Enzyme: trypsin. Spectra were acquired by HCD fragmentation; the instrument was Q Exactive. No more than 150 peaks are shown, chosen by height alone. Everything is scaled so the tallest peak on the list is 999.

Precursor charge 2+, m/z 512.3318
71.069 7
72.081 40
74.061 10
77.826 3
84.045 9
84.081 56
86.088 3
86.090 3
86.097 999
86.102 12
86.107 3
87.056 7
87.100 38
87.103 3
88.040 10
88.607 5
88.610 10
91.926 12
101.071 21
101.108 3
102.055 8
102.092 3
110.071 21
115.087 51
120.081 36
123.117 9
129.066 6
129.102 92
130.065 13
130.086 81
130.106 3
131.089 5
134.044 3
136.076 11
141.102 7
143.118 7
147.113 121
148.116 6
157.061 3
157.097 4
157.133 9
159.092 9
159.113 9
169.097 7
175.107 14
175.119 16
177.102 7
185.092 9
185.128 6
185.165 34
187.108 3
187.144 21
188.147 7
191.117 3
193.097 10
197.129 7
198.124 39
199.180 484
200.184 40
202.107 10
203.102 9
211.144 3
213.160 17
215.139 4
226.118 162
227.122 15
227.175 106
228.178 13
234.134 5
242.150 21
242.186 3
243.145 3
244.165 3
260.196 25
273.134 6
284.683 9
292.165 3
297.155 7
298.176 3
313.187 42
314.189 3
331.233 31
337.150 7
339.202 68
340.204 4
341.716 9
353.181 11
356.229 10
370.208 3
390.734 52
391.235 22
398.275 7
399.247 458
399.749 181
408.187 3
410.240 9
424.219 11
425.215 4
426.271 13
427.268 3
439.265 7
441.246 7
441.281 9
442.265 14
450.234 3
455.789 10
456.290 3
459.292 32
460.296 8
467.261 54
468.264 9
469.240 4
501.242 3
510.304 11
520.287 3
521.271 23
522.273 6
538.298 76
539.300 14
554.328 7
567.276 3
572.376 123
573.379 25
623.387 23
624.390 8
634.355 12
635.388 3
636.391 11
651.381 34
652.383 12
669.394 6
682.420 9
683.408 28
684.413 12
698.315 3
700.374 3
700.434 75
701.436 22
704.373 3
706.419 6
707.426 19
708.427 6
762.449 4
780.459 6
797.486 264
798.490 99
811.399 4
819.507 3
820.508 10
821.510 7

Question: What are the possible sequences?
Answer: ILPQLQALK, 0.99

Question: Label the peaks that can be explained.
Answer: 147.113 is y1, 260.196 is y2, 331.233 is y3, 459.292 is y4, 572.376 is y5, 700.434 is y6, 797.486 is y7, 399.247 is y7^2, 455.789 is y8^2, 227.175 is b2, 129.102 is y1-18, 130.086 is y1-17, 242.186 is y2-18, 441.281 is y4-18, 442.265 is y4-17, 683.408 is y6-17, 780.459 is y7-17, 390.734 is y7-17^2, 199.180 is a2, 157.133 is AL-28 internal, 185.128 is AL internal, 198.124 is PQ-28 internal, 211.144 is LP internal, 226.118 is PQ internal, 242.150 is QL internal, 313.187 is LQA internal, 339.202 is LPQ internal, 370.208 is QLQ internal, 426.271 is LQAL internal, 441.246 is QLQA internal, 467.261 is PQLQ internal, 538.298 is PQLQA internal, 651.381 is PQLQAL internal, 84.045 is Imm-Q-17, 84.081 is Imm-K-17, 86.097 is Imm-L/I, 101.071 is Imm-Q, 101.108 is Imm-K, 130.106 is y1-18 iso1, 131.089 is y1-17 iso1, 148.116 is y1 iso1, 200.184 is a2 iso1, 227.122 is PQ internal iso1, 228.178 is b2 iso1, 314.189 is LQA internal iso1, 340.204 is LPQ internal iso1, 391.235 is y7-17^2 iso1, 399.749 is y7^2 iso1, 456.290 is y8^2 iso1, 460.296 is y4 iso1, 468.264 is PQLQ internal iso1, 539.300 is PQLQA internal iso1, 573.379 is y5 iso1, 652.383 is PQLQAL internal iso1, 684.413 is y6-17 iso1, 701.436 is y6 iso1, 798.490 is y7 iso1

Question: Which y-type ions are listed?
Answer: y1, y2, y3, y4, y5, y6, y7 and y8.